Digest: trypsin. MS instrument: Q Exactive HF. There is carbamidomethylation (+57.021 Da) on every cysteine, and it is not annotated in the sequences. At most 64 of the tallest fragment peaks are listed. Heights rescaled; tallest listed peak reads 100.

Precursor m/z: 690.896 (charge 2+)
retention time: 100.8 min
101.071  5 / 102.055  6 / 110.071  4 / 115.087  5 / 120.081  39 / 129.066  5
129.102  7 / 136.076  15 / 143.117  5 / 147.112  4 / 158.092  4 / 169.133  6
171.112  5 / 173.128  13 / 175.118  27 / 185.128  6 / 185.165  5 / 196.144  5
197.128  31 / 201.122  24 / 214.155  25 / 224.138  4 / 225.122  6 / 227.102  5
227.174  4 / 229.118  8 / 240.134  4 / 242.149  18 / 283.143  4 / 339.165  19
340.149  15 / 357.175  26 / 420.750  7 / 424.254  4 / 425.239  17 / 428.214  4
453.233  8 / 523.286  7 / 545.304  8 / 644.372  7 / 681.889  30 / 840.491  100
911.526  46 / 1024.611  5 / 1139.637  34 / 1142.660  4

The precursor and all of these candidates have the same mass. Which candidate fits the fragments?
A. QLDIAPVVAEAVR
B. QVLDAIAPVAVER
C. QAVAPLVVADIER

Answer: A, QLDIAPVVAEAVR.

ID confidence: almost certain, 99%
Assignments: 175.118 -> y1 +R | 545.304 -> y5 | 644.372 -> y6 +V | 840.491 -> y8 +PV | 420.750 -> y8++ | 911.526 -> y9 +A | 1024.611 -> y10 +I | 1139.637 -> y11 +D | 242.149 -> b2 +QL | 357.175 -> b3 +D | 158.092 -> y1-NH3 | 224.138 -> b2-H2O | 225.122 -> b2-NH3 | 339.165 -> b3-H2O | 340.149 -> b3-NH3 | 453.233 -> b4-NH3 | 523.286 -> b5-H2O | 101.071 -> a1 | 214.155 -> a2 | 681.889 -> precursor-H2O++ | 143.117 -> int(VA-CO) | 169.133 -> int(PV-CO) | 171.112 -> int(VA) | 185.128 -> int(IA) | 197.128 -> int(PV) | 201.122 -> int(LD-CO) | 229.118 -> int(LD) | 102.055 -> imm. E